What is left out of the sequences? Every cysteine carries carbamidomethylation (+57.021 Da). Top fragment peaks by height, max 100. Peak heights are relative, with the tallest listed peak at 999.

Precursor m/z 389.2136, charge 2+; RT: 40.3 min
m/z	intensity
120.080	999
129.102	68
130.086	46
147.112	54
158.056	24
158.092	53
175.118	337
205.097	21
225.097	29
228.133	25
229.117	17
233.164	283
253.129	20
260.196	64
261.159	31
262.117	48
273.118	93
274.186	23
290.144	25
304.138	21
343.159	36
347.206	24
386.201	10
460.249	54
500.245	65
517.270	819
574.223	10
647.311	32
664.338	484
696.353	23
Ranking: {"IFGGLDR": "99%"}
Modifications: none
Calculated monoisotopic mass: 776.4181 Da
Error: -7.0 ppm
Backbone bonds with an ion: 5 of 6
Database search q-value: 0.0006
Source protein: Acidic leucine-rich nuclear phosphoprotein 32 family member B (Anp32b, Q9EST5)
Species: Mus musculus
Order not fixed by the main ion series: G4-L5
Ion assignments: 120.080 [Imm-F], 158.092 [y1-NH3], 175.118 [y1], 205.097 [internal FG], 228.133 [internal GGL], 229.117 [internal LD], 233.164 [a2], 261.159 [b2], 262.117 [internal FGG], 273.118 [y2-NH3], 290.144 [y2], 343.159 [internal GGLD], 386.201 [y3-NH3], 460.249 [y4], 500.245 [y5-NH3], 517.270 [y5], 647.311 [y6-NH3], 664.338 [y6]

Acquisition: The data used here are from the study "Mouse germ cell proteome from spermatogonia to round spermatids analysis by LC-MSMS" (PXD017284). The sample originates from Mus musculus. Experimental condition: material: male germ cells; fraction: fraction 3. The proteins were cleaved with trypsin. Recorded with HCD fragmentation (instrument: Q Exactive HF).